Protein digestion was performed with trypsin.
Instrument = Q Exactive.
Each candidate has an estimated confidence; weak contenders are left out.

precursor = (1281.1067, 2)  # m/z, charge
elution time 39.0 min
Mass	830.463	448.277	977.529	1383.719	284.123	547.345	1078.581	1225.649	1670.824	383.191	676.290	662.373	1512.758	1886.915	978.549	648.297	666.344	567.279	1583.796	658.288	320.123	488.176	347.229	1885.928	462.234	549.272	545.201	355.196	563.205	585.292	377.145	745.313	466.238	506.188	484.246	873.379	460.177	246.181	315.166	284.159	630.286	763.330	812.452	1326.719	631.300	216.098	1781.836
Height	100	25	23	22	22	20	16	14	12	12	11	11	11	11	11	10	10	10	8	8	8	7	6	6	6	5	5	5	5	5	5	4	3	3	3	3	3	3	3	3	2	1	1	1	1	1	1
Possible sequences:
1. N(+0.98)AFGDGLSQSAEGTFTFPADVTTVK: very high, 98%
PTMs: deamidation on N1
Calculated mass: 2560.1969 Da
Error: +0.7 ppm
Share of listed intensity explained: 83%
Bonds covered: 17 of 24
Observed mass: 2560.199 Da
Order taken from the database: N1-D5, G13-T14, P18-A19, V24-K25
Identified fragments: y8 at 830.463, y4 at 448.277, y9 at 977.529, y13 at 1383.719, int PAD at 284.123, y5 at 547.345, y10 at 1078.581, y11 at 1225.649, y16 at 1670.824, int PADV at 383.191, b7 at 676.290, y6 at 662.373, y14 at 1512.758, a7 at 648.297, y15 at 1583.796, b7-18 at 658.288, int FGD at 320.123, b5-18 at 488.176, y3 at 347.229, y18 at 1885.928, b6-18 at 545.201, b6 at 563.205, int PADVTT at 585.292, int FGDG at 377.145, b8-18 at 745.313, b5 at 506.188, b9-18 at 873.379, y2 at 246.181, b8 at 763.330, y8-18 at 812.452, int SQ at 216.098